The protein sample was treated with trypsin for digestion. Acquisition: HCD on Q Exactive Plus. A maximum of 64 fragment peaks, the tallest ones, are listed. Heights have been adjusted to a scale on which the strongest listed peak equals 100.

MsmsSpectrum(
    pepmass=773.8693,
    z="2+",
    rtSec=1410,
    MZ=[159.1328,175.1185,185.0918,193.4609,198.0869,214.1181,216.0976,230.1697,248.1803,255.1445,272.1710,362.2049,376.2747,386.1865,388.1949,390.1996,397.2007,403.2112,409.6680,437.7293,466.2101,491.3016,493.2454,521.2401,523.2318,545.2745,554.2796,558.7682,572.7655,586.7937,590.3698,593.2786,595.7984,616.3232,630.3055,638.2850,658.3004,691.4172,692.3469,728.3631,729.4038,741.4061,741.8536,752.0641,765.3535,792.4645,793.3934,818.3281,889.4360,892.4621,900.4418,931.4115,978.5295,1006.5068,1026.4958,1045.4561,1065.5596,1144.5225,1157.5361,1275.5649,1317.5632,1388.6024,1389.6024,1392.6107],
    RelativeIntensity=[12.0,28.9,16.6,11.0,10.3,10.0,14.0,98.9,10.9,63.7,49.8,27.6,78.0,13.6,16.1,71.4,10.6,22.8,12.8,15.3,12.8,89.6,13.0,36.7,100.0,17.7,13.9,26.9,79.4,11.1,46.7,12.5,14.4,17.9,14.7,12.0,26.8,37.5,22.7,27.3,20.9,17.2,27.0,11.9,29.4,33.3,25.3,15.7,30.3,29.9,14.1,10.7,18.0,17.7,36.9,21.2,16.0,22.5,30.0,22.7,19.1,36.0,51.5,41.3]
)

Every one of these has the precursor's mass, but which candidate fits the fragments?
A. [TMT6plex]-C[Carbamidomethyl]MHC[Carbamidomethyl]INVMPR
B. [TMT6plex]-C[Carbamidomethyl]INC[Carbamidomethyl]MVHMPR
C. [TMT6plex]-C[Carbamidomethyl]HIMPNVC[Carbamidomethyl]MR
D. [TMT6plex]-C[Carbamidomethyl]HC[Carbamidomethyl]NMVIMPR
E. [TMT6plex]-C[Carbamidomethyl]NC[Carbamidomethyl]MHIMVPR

A - [TMT6plex]-C[Carbamidomethyl]MHC[Carbamidomethyl]INVMPR.

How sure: 0.99
Fragment assignments:
* 523.2318 = b6^2+
* 230.1697 = whole tag
* 572.7655 = b7^2+
* 390.1996 = b1
* 255.1445 = y2-17
* 272.1710 = y2
* 1026.4958 = y8
* 521.2401 = b2
* 889.4360 = y7
* 1157.5361 = y9
* 765.3535 = precursor-17^2+
* 175.1185 = y1
* 362.2049 = a1
* 658.3004 = b3
* 403.2112 = y3
* 1275.5649 = b8
* 1144.5225 = b7
* 1045.4561 = b6
* 729.4038 = y6
* 616.3232 = y5
* 818.3281 = b4
* 630.3055 = a3
* 386.1865 = y3-17
* 493.2454 = a2
* 466.2101 = b5^2+
* 638.2850 = b8^2+
* 931.4115 = b5
* 214.1181 = internal NV